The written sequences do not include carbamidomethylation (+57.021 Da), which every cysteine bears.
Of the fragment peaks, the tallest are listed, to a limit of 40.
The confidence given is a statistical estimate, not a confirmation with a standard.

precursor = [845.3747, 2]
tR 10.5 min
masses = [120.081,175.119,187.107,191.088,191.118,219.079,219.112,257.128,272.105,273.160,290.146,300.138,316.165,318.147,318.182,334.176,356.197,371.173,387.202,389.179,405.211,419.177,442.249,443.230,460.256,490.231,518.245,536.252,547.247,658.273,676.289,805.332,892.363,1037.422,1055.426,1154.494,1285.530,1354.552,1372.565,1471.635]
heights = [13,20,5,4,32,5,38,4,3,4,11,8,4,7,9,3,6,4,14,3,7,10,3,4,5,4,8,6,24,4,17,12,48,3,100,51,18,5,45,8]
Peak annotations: 120.08 (imm F) | 175.12 (y1) | 187.11 (internal-VS) | 191.12 (a2) | 219.08 (internal-SM) | 219.11 (b2) | 290.15 (y2) | 300.14 (internal-VSM-H2O) | 316.17 (internal-FVS-H2O) | 318.15 (internal-VSM) | 318.18 (b3) | 334.18 (internal-FVS) | 387.20 (b4-H2O) | 405.21 (b4) | 518.25 (b5-H2O) | 536.25 (b5) | 547.25 (y5) | 658.27 (y6-H2O) | 676.29 (y6) | 805.33 (y7) | 892.36 (y8) | 1037.42 (y9-H2O) | 1055.43 (y9) | 1154.49 (y10) | 1285.53 (y11) | 1354.55 (y12-H2O) | 1372.57 (y12) | 1471.64 (y13)
Peptide candidates:
  AFVSMVYSEEGAEDR	very high
Explained intensity: 91%
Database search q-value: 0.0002
Precursor neutral mass: 1688.735 Da

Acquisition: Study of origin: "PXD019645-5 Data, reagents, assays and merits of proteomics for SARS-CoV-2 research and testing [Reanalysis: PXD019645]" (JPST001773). Digestion protease: trypsin. Mass spectrometer used: Orbitrap Fusion Lumos.